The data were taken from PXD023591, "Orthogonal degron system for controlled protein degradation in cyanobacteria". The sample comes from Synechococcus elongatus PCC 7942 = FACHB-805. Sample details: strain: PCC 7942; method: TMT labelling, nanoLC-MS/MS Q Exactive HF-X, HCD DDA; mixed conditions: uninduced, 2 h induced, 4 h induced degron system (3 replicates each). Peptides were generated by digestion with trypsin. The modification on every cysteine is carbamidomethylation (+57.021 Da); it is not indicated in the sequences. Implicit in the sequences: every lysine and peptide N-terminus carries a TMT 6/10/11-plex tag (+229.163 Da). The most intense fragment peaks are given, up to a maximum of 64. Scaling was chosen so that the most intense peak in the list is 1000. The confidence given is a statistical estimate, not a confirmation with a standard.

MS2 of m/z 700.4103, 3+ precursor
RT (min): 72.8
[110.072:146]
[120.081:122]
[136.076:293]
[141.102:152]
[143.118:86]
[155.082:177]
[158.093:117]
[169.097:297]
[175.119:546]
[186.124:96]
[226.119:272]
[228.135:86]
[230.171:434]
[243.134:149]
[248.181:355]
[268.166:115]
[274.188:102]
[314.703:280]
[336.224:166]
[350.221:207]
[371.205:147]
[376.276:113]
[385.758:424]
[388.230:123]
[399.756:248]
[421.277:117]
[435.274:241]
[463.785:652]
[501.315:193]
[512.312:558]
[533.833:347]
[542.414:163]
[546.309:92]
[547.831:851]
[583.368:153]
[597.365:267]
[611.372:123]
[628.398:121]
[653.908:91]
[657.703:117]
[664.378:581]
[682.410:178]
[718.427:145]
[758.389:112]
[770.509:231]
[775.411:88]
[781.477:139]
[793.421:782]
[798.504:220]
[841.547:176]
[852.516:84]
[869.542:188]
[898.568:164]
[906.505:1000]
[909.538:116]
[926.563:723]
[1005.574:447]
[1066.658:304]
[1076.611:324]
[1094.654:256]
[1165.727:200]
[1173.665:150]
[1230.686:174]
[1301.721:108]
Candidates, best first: {"RIEAVAGPAVLEYLNVR": 0.99}
Calculated mass: 2098.2102 Da; Precursor mass error: -0.5 ppm; Cleavages seen: 14 of 16; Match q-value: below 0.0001; Measured neutral mass: 2098.209 Da; Order not fixed by the main ion series: R1-E3
Identified fragments: 175.12 y1, 274.19 y2, 388.23 y3, 501.32 y4, 664.38 y5, 793.42 y6, 906.51 y7, 1005.57 y8, 1076.61 y9, 1173.67 y10, 1230.69 y11, 1301.72 y12, 628.40 b3, 314.70 b3(2+), 350.22 b4(2+), 798.50 b5, 399.76 b5(2+), 869.54 b6, 435.27 b6(2+), 926.56 b7, 463.79 b7(2+), 512.31 b8(2+), 1094.65 b9, 547.83 b9(2+), 597.37 b10(2+), 653.91 b11(2+), 718.43 b12(2+), 158.09 y1-NH3, 371.21 y3-NH3, 775.41 y6-H2O, 611.37 b3-NH3, 682.41 b4-NH3, 781.48 b5-NH3, 852.52 b6-NH3, 909.54 b7-NH3, 770.51 a5, 841.55 a6, 898.57 a7, 1066.66 a9, 141.10 int. PA-CO, 155.08 int. GP, 169.10 int. PA, 226.12 int. AGP, 228.14 int. LN, 243.13 int. IE, 268.17 int. PAV, 136.08 immonium Y, 230.17 intact tag